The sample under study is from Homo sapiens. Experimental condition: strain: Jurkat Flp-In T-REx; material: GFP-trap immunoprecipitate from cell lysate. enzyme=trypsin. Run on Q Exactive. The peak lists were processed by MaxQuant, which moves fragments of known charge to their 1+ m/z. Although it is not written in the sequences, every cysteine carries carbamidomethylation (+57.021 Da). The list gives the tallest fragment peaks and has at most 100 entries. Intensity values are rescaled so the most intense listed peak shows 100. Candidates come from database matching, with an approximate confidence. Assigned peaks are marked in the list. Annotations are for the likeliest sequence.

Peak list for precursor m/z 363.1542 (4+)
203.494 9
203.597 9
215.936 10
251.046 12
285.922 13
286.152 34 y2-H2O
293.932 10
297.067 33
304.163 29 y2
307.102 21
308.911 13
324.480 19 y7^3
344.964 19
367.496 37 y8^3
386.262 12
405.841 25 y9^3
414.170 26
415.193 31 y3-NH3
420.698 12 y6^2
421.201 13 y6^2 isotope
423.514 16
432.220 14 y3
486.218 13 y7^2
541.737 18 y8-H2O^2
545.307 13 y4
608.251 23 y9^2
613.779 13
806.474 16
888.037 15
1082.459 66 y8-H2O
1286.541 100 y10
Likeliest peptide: YADEMKEIQER and a calcium ion in place of two protons (+37.947 Da), position not fixed by the fragments, 90%
Precursor neutral mass: 1448.588 Da